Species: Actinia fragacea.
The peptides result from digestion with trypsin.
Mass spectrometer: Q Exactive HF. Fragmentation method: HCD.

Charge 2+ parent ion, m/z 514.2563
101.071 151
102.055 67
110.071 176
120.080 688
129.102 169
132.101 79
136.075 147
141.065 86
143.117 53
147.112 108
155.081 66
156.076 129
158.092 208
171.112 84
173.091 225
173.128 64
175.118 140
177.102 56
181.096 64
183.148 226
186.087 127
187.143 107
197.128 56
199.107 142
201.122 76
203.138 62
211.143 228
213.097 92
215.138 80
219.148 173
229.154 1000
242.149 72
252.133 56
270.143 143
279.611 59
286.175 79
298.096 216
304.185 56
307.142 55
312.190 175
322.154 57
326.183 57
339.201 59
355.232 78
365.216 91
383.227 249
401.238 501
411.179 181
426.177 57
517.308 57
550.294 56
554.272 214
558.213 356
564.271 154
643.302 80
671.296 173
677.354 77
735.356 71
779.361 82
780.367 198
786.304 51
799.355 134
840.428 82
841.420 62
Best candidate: C(cam)HLM(ox)IQPL (99%)
Mods: carbamidomethylation on C1 and oxidation on M4 | Chemical formula: C44H74N12O12S2 | Calculated mass: 1026.4991 Da | Precursor mass error: -1.0 ppm | Explained intensity: 32% | Bonds covered: 6 of 7 | Source protein: Betaine--homocysteine S-methyltransferase 1-like (LOC116294619, A0A6P8HSE7) | Neutral mass: 1026.498 Da
Marked peaks: 101.071 [Imm-Q] | 110.071 [Imm-H] | 132.101 [y1] | 211.143 [y2-H2O] | 229.154 [y2] | 279.611 [b4++] | 298.096 [b2] | 339.201 [y3-H2O] | 411.179 [b3] | 558.213 [b4] | 643.302 [a5] | 671.296 [b5] | 735.356 [b6-CH4SO] | 799.355 [b6]